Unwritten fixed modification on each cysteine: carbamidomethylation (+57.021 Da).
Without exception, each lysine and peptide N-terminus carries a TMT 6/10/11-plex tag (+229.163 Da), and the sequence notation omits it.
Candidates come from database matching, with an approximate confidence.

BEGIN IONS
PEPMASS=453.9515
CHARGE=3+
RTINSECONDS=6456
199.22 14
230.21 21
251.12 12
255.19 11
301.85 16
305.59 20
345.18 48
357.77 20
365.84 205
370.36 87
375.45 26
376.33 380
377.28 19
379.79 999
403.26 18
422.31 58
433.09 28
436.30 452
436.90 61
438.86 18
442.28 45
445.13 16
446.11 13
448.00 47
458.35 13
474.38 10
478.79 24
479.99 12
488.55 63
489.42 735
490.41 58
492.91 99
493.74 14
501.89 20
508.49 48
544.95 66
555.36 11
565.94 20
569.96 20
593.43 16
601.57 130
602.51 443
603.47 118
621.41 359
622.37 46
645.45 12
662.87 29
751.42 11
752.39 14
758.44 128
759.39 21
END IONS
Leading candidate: DLYHLLK 0.80 or DLYHLIK 0.10 or DIYHLLK 0.10
Neutral mass: 1358.833 Da
Marked peaks (best match): 345.18 is b1; 370.36 is y4^2; 376.33 is y1; 377.28 is y1 iso1; 379.79 is b4^2; 436.30 is b5^2; 489.42 is y2; 490.41 is y2 iso1; 492.91 is b6^2; 508.49 is y6^2; 602.51 is y3; 603.47 is y3 iso1; 621.41 is b3; 622.37 is b3 iso1; 758.44 is b4; 759.39 is b4 iso1

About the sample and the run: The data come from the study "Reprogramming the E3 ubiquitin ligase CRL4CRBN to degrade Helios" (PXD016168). Derived from Homo sapiens. Proteins were subjected to digestion with trypsin. Tandem mass spectra were obtained on Orbitrap Fusion Lumos by means of CID fragmentation. Fragment m/z values are accurate only to about 0.5.